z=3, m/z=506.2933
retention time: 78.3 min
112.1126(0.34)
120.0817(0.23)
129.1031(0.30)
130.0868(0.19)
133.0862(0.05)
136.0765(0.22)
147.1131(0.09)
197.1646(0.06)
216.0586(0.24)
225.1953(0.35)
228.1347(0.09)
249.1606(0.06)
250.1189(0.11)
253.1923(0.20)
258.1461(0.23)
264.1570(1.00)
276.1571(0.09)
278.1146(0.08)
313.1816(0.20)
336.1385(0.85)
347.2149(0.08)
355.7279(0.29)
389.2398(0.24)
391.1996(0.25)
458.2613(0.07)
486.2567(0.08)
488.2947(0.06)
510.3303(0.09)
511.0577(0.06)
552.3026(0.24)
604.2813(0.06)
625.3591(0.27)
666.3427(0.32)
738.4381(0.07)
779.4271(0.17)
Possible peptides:
1. (+26)-ILKEDILNYLEK (good, 85%)
2. another sequence or form (speculative, 15%)
Modified residues: an acetaldehyde adduct on the N-terminus
Mass error: +2.1 ppm
Intensity explained: 58%
Cleavages seen: 9 of 11
From protein: Lipoamide acyltransferase component of branched-chain alpha-keto acid dehydrogenase complex, mitochondrial (DBT, P11182)
Residues: 200-211
Organism: Homo sapiens
Measured neutral mass: 1515.858 Da
Stretches of unproven order: I1-L2, K3-E4
Annotated peaks: a1 at 112.1126, y1-H2O at 129.1031, y1-NH3 at 130.0868, Imm-Y at 136.0765, y1 at 147.1131, a2 at 225.1953, int LN at 228.1347, int NY-CO at 250.1189, b2 at 253.1923, y2-H2O at 258.1461, y2 at 276.1571, int NY at 278.1146, b5 2+ at 313.1816, y3 at 389.2398, int LNY at 391.1996, int LKED at 486.2567, b4 at 510.3303, y4 at 552.3026, b5 at 625.3591, y5 at 666.3427, b6 at 738.4381, y6 at 779.4271

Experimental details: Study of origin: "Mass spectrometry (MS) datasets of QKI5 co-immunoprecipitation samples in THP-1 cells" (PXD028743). Organism(s): Homo sapiens. Experimental condition: strain: THP-1; material: nuclear lysate; treatment: anti-QKI5 immunoprecipitation. Protease used: trypsin. Data were collected with HCD fragmentation on Q Exactive.